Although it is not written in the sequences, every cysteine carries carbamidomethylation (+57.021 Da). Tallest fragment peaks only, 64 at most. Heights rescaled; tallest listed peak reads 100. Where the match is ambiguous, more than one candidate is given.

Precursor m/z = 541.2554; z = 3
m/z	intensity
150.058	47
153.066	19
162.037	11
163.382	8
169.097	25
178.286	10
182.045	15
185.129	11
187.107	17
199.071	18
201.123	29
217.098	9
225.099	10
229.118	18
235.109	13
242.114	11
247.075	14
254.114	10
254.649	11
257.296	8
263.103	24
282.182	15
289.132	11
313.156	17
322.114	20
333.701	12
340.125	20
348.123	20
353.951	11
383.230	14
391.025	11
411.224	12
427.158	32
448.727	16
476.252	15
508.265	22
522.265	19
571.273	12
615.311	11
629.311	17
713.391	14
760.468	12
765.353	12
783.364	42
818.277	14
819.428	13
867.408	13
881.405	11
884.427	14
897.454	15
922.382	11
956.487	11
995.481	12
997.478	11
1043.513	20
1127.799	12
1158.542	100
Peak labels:
- b10+, 1158.542
- y1+, 150.058
- b7+, 783.364
- b4+, 427.158
- b9+, 1043.513
- b3-H2O+, 322.114
- y3-NH3+, 348.123
- b3+, 340.125
- b9++, 522.265
- b11++, 629.311
- b8++, 448.727
- y2-NH3+, 247.075
- b7-H2O+, 765.353
Potential peptides:
1. DSHSLKDIFDVTNM [confident]
Molecular formula: C69H108N18O25S | Monoisotopic mass: 1620.7454 Da | Mass error: -0.6 ppm | Bond coverage: 8 of 13 | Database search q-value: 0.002 | Protein: ATP-dependent RNA helicase (B0511.6, O61815) | Protein positions: 480-493 | Neutral mass: 1620.744 Da

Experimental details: organism=Caenorhabditis elegans. The sample: strain: syp-4::ha(ie29); gfp::cosa-1(meIs8); genotype: HA-tagged SYP-4, GFP-tagged COSA-1; material: meiotic nuclei from germline; time: young adult (48 hours after L1); medium: peptone-enriched nematode growth medium with E. coli OP50; treatment: bait: anti-HA antibody (SYP-4::HA); extract: anti-HA immunoprecipitation, in-gel digestion. The peptides come from proteins digested with chymotrypsin.